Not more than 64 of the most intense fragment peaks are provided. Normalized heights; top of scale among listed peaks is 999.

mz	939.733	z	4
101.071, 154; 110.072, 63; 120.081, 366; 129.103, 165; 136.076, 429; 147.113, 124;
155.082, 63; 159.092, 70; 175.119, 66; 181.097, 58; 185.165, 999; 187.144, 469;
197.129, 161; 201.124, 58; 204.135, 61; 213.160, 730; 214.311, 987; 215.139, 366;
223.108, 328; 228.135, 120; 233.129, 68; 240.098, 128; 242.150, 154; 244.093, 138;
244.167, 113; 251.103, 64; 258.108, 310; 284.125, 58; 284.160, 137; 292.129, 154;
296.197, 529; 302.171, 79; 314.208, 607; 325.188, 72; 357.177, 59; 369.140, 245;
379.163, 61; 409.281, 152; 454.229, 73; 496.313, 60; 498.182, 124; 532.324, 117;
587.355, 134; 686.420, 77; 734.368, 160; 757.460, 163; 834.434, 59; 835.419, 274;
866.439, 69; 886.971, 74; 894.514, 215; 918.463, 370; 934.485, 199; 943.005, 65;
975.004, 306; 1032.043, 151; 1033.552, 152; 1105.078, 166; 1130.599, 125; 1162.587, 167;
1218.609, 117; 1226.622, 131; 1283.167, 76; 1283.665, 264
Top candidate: VITLSYQEQELQDFLLSQM(ox)SQHQVHAVQQLAK (high, 90%)
Theoretical neutral mass: 3754.8989 Da; Share of listed intensity explained: 73%; Cleavages seen: 14 of 31; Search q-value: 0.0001; Protein match: Mediator of RNA polymerase II transcription subunit 17 (MED17, Q9NVC6); Location: 511-542; Precursor neutral mass: 3754.903 Da; Order not fixed by the main ion series: V1-I2, L4-E8, Q9-E10, F14-L15, S17-V24, Q28-A31
Annotated peaks:
101.071, 154 imm Q; 110.072, 63 imm H; 120.081, 366 imm F; 129.103, 165 y1-H2O; 136.076, 429 imm Y; 147.113, 124 y1;
155.082, 63 unassigned; 159.092, 70 unassigned; 175.119, 66 unassigned; 181.097, 58 unassigned; 185.165, 999 a2; 187.144, 469 internal IT-CO;
197.129, 161 internal IT-H2O; 201.124, 58 y2-NH3; 204.135, 61 unassigned; 213.160, 730 b2; 214.311, 987 unassigned; 215.139, 366 internal IT;
223.108, 328 internal SY-CO; 228.135, 120 internal QV; 233.129, 68 unassigned; 240.098, 128 internal QE-H2O; 242.150, 154 internal LQ; 244.093, 138 internal QD;
244.167, 113 unassigned; 251.103, 64 internal SY; 258.108, 310 internal QE; 284.125, 58 unassigned; 284.160, 137 internal TLS-H2O; 292.129, 154 internal YQ;
296.197, 529 b3-H2O; 302.171, 79 internal TLS; 314.208, 607 b3; 325.188, 72 unassigned; 357.177, 59 internal LQD; 369.140, 245 unassigned;
379.163, 61 internal SYQ; 409.281, 152 b4-H2O; 454.229, 73 unassigned; 496.313, 60 b5-H2O; 498.182, 124 unassigned; 532.324, 117 unassigned;
587.355, 134 y5; 686.420, 77 y6; 734.368, 160 unassigned; 757.460, 163 y7; 834.434, 59 unassigned; 835.419, 274 unassigned;
866.439, 69 y15-NH3^2; 886.971, 74 unassigned; 894.514, 215 y8; 918.463, 370 y16^2; 934.485, 199 b8; 943.005, 65 y17-CH4SO^2;
975.004, 306 y17^2; 1032.043, 151 unassigned; 1033.552, 152 unassigned; 1105.078, 166 y19^2; 1130.599, 125 y20-CH4SO^2; 1162.587, 167 y20^2;
1218.609, 117 unassigned; 1226.622, 131 y21^2; 1283.167, 76 y22^2; 1283.665, 264 unassigned

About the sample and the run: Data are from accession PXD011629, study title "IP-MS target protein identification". The sample: material: SDS-PAGE gel band of immunoprecipitate; treatment: immunoprecipitation with monoclonal antibody; extract: antibody pull-down, in-gel digest. Proteolysis: trypsin. Fragmentation was carried out by HCD.